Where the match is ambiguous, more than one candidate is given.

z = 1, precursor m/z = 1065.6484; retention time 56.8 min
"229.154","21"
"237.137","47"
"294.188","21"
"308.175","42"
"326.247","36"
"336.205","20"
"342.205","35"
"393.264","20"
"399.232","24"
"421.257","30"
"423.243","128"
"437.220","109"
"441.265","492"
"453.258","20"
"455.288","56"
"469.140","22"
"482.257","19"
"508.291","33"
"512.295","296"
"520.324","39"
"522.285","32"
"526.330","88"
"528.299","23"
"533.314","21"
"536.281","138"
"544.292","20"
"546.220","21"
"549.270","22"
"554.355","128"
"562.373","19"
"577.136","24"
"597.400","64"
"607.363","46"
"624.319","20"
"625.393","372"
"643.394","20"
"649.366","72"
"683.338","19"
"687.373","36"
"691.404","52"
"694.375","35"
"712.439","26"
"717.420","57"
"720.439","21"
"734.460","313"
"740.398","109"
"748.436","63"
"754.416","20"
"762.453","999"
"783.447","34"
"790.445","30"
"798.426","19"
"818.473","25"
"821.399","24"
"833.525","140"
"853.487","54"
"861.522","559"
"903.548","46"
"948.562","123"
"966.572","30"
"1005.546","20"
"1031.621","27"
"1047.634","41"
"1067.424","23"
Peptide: VLIDLAHVSV 0.99
Modifications: none
Mass error: +17.0 ppm
Bond coverage: 9 of 9
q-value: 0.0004
Taxon: Homo sapiens
Stretches of unproven order: none
Fragment matches:
237.137 → internal HV
308.175 → internal AHV
326.247 → b3
342.205 → internal LID
421.257 → internal LAHV
423.243 → y4-H2O
437.220 → internal DLAH
441.265 → b4
455.288 → internal LIDL
512.295 → y5
554.355 → b5
597.400 → a6
625.393 → b6
734.460 → a7
740.398 → y7
762.453 → b7
833.525 → a8
853.487 → y8
861.522 → b8
948.562 → b9
966.572 → y9
1047.634 → parent-H2O

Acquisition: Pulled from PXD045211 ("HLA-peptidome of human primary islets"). The material is from Homo sapiens. Conditions of this sample: material: pancreatic islets; clinical group: non-diabetic donor; treatment: none (untreated); extract: HLA class I-bound peptides (W6/32 immunoprecipitation). Was there a digestion step? No, the peptides were measured without protease treatment. Acquisition instrument: timsTOF SCP.